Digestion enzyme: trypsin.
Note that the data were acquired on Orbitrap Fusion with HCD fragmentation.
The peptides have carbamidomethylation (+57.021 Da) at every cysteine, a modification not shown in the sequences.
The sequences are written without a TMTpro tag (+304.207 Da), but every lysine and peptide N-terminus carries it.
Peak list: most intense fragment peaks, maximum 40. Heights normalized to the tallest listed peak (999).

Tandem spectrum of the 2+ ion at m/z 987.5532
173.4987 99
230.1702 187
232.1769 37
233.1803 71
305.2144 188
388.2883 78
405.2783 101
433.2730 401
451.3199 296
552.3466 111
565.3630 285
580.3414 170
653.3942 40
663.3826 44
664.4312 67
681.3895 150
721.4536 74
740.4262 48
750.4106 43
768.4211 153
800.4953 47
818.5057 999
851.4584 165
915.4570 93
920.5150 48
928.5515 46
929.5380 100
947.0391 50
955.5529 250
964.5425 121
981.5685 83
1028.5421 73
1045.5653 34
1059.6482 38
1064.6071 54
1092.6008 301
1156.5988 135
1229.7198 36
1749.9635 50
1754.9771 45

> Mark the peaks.
451.3199 (y1 +K), 565.3630 (y2 +N), 664.4312 (y3 +V), 721.4536 (y4 +G), 818.5057 (y5 +P), 1059.6482 (y7 +LQ), 433.2730 (b1 +Q), 580.3414 (b2 +F), 681.3895 (b3 +T), 768.4211 (b4 +S), 915.4570 (b5 +M[Oxidation]), 1028.5421 (b6 +L), 1156.5988 (b7 +Q), 929.5380 (y6-17), 1229.7198 (y9-64), 663.3826 (b3-18), 750.4106 (b4-18), 851.4584 (b5-64), 964.5425 (b6-64), 1092.6008 (b7-64), 405.2783 (a1), 552.3466 (a2), 653.3942 (a3), 740.4262 (a4), 955.5529 (parent-64(2+)), 305.2144 (tag ion)

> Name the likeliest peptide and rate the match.
QFTSM[Oxidation]LQPGVNK (firm)

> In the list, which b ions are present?
b1, b2, b3, b4, b5, b6 and b7.